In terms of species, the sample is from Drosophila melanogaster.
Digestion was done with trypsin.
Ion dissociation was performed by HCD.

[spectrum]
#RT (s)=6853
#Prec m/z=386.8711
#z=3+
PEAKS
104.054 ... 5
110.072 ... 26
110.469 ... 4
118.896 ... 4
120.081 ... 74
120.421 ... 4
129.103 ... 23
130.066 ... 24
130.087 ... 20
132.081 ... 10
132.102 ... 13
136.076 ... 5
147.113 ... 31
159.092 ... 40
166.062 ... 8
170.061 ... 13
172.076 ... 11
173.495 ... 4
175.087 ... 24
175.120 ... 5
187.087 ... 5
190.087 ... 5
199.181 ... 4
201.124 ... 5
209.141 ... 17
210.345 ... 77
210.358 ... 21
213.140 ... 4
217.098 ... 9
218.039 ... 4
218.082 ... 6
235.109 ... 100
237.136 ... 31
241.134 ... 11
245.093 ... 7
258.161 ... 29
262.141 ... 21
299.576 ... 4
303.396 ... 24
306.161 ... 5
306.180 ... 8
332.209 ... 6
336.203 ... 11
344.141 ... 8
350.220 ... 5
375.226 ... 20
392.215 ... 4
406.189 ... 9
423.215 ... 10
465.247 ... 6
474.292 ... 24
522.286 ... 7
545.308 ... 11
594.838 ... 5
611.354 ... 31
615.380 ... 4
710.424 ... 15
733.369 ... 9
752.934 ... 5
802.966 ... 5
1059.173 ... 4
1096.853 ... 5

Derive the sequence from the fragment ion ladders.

The precursor's neutral mass is 1157.591 Da, given m/z 386.8711 and charge 3+.

y-ion ladder, read starting at the C-terminus, from H2O plus a proton (19.018):
y1 147.113: +128.095 = K
y2 262.141: +115.028 = D
y3 375.226: +113.085 = L/I
y4 474.292: +99.066 = V
y5 611.354: +137.062 = H
y6 710.424: +99.070 = V
Taking the last y ion from MH+ leaves 448.17 = a gap that this step does not resolve

That gives (448.17 Da)VHVLDK; these steps do not settle the rest. L stands for leucine or isoleucine, which have the same mass.

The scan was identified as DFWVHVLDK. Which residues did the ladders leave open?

DFW accounts for the 448.17 gap (calc. 448.175).
Its calculated mass is 1157.587 Da, and the precursor gives 1157.591.

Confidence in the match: very strong, 99%
Fragment ions: immonium H at 110.072, immonium F at 120.081, y1-18 at 129.103, y1-17 at 130.087, y1 at 147.113, immonium W at 159.092, internal VH-28 at 209.141, a2 at 235.109, internal VH at 237.136, b2-18 at 245.093, y2 at 262.141, y5^2+ at 306.180, internal VHV at 336.203, internal HVL at 350.220, y3 at 375.226, internal WVH at 423.215, internal HVLD at 465.247, y4 at 474.292, y8^2+ at 522.286, y5 at 611.354, y6 at 710.424